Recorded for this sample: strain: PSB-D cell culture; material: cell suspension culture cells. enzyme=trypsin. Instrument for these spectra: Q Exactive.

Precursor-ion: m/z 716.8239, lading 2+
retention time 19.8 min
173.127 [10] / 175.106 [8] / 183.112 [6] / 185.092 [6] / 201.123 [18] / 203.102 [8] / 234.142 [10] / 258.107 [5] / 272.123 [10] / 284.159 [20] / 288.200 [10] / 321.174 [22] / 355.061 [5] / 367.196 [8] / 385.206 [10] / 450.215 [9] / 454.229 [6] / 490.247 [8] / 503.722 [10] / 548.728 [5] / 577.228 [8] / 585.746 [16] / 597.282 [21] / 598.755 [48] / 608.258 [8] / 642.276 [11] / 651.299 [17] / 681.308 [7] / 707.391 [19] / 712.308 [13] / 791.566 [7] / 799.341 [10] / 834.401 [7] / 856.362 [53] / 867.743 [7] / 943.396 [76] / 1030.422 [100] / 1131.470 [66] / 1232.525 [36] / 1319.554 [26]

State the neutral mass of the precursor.
Taking the proton mass 1.00728 off the m/z and then multiplying by 2 gives 1431.633 Da.

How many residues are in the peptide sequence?
Its length is 14 residues.

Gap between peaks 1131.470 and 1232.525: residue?
Difference 101.055, in line with threonine (T) (residue mass 101.048).

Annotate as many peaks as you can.
mz,ion
234.142,y2
321.174,y3
450.215,y4
597.282,y5
712.308,y6
799.341,y7
856.362,y8
943.396,y9
1030.422,y10
1131.470,y11
1232.525,y12
1319.554,y13
201.123,b2
490.247,b5
183.112,b2-H2O
284.159,b3-H2O
385.206,b4-H2O
173.127,a2
175.106,internal-TT-CO
185.092,internal-TT-H2O
203.102,internal-TT

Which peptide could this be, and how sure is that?
LSTTSSGSDFESSK
Match confidence: 0.99

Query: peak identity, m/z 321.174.
The peak at m/z 321.174 is assigned to y3, which represents the last 3 residues (SSK), charge 1+.

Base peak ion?
The signal at m/z 1030.422 corresponds to y10, namely the last 10 residues (SSGSDFESSK), charge 1+.

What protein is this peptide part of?
Nuclear pore complex protein NUP214 (NUP214, F4I1T7), residues 1189 to 1202 (other genes whose proteins hold it: 4).

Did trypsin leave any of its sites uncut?
Zero missed sites.